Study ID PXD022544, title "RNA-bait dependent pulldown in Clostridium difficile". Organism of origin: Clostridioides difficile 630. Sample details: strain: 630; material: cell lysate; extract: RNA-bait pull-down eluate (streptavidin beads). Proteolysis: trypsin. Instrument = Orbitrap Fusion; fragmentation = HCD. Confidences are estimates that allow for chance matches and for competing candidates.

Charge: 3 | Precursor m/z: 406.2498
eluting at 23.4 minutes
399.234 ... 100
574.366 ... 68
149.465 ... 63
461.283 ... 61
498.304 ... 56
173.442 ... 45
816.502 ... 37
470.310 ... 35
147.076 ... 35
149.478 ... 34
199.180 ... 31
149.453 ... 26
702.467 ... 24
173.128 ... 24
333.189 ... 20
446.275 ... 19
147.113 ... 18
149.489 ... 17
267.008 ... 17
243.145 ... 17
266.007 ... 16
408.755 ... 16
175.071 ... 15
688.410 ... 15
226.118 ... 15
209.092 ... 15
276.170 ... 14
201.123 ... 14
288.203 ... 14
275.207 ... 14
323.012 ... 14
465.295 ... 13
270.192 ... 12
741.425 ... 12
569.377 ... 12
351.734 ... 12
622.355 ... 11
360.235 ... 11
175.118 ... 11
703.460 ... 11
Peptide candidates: {"SSLINKLTGRK": "99%"}
PTMs: none | Calculated monoisotopic mass: 1215.7299 Da | Precursor mass error: -1.9 ppm | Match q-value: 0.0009 | Protein's organism: Clostridioides difficile
Annotated peaks:
- 147.08: a2
- 147.11: y1
- 175.07: b2
- 351.73: y6++
- 360.24: y3
- 408.76: y7++
- 461.28: y4
- 465.30: y8++
- 574.37: y5
- 702.47: y6
- 816.50: y7